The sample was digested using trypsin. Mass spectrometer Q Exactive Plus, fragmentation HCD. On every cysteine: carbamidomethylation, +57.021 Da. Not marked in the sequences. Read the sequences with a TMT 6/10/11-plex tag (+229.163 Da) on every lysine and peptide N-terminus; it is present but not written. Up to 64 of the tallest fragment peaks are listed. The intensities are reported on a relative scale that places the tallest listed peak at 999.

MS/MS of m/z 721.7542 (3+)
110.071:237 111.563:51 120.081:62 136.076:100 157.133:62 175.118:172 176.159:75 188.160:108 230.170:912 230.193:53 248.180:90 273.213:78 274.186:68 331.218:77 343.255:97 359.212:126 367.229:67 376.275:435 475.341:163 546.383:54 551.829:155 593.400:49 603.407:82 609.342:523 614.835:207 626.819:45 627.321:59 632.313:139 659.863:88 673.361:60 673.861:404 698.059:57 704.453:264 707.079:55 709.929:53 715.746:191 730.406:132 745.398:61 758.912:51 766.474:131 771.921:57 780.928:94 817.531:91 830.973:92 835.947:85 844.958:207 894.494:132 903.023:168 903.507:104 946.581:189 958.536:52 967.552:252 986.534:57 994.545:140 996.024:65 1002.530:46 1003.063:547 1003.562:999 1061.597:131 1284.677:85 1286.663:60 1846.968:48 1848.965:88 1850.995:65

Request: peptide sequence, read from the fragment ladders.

With m/z 721.7542 and charge 3+, the precursor has a neutral mass of 2162.241 Da.

For the y series, read from the C-terminus and start from water plus a proton (19.018):
y1 376.275: +357.257 = K(+229.16)
y2 475.341: +99.066 = V
y3 603.407: +128.066 = Q
y4 704.453: +101.046 = T
y5 817.531: +113.078 = L/I
y6 946.581: +129.050 = E
y7 1061.597: +115.016 = D
The whole peptide (MH+) lies 1101.65 above the last y ion, matching a gap of unknown composition

Stepping through the b ions from the N-terminus, beginning from a proton (1.007):
b1 359.212: +358.205 = E with the terminal +229.16
b 632.313: +273.101 = tentatively C(+57.02) + L/I, or S + W, order unknown
b 745.398: +113.085 = L/I

Given the precursor mass, the b ion at 745.398 and the y ion at 1061.597 break bonds that are 357.26 apart: K(+229.16)

These singly charged ions give only part of the sequence: E[gap 273.101]LKDELTQVK. I and L are not distinguished.

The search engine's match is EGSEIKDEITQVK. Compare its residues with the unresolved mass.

- GSE: calculated 273.096, observed 273.101
Whole peptide: calculated 2162.240 Da, measured 2162.241.

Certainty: confident
Peak assignments:
m/z 230.17: whole tag
m/z 331.22: a(1)
m/z 359.21: b(1)
m/z 376.28: y(1)
m/z 475.34: y(2)
m/z 551.83: b(6)++
m/z 603.41: y(3)
m/z 609.34: b(7)++
m/z 632.31: b(4)
m/z 673.86: b(8)++
m/z 704.45: y(4)
m/z 709.93: y(8)++
m/z 715.75: prec-H2O+++
m/z 730.41: b(9)++
m/z 745.40: b(5)
m/z 766.47: y(9)++
m/z 771.92: b(10)-H2O++
m/z 780.93: b(10)++
m/z 817.53: y(5)
m/z 835.95: b(11)-H2O++
m/z 844.96: b(11)++
m/z 894.49: b(12)++
m/z 903.02: y(12)++
m/z 946.58: y(6)
m/z 1061.60: y(7)